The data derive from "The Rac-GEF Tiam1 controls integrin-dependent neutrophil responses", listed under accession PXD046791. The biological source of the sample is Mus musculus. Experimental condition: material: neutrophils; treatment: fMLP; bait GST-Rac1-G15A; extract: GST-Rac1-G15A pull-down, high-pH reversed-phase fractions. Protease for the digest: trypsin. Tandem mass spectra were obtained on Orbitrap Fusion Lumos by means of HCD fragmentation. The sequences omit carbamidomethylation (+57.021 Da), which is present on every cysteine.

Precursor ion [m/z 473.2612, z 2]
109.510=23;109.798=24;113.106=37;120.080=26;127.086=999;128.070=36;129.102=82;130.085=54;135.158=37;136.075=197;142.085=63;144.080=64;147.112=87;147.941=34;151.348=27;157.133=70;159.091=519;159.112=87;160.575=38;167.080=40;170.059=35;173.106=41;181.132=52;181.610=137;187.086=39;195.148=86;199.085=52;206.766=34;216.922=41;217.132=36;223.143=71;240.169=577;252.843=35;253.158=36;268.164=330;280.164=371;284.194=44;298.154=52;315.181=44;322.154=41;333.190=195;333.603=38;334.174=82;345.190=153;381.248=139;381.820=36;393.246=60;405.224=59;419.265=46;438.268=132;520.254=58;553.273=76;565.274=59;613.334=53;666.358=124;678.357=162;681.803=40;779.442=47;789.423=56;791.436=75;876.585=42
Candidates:
* S[Dehydrated]PILGYWK, probability 90%
Theoretical neutral mass: 944.5120 Da | Precursor error: -4.4 ppm | Explained intensity: 35% | Species: Schistosoma japonicum
Assignments: {"y1": 147.112, "y2": 333.190, "y4": 553.273, "y5": 666.358, "y6": 779.442, "b2": 167.080, "b3": 280.164, "b4": 393.246, "b6": 613.334, "y1-H2O": 129.102, "y1-NH3": 130.085, "y2-H2O": 315.181, "internal-ILG": 284.194, "internal-LGY": 334.174, "internal-PILG": 381.248, "internal-LGYW": 520.254, "imm(Y)": 136.075, "imm(W)": 159.091}